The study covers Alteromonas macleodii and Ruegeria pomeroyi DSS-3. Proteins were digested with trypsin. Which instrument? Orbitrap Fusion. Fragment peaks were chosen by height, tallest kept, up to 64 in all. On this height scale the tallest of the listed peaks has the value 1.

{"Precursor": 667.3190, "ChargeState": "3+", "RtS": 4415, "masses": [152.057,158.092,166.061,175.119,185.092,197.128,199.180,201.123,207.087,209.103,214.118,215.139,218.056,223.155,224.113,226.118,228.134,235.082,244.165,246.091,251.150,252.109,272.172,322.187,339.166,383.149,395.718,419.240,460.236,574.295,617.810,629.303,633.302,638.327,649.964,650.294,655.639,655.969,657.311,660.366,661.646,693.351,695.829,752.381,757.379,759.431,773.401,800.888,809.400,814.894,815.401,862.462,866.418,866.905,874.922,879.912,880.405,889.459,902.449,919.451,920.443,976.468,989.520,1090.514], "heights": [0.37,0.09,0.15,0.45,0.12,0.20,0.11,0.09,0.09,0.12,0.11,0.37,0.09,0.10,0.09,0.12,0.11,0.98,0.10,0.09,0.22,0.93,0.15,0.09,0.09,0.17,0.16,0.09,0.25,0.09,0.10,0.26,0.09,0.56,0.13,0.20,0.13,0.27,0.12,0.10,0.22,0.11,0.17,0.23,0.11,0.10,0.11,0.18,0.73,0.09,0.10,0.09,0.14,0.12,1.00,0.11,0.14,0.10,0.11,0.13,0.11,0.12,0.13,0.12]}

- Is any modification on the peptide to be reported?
  None to report.

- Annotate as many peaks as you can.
  175.119 → y1 +R
272.172 → y2 +P
419.240 → y3 +F
395.718 → y6++ +SQR
460.236 → y7++ +E
638.327 → y10++ +NLE
752.381 → y12++ +LD
809.400 → y13++ +N
874.922 → y14++ +M
629.303 → y15+++ +H
252.109 → b2 +NH
383.149 → b3 +M
158.092 → y1-NH3
773.401 → y6-NH3
902.449 → y7-NH3
800.888 → y13-NH3++
235.082 → b2-NH3
224.113 → a2
661.646 → prec-NH3+++
228.134 → int. NL
246.091 → int. MN

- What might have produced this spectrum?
  NHMNLDNLEESQRFPR
Assignment confidence: 0.99
Other contenders: none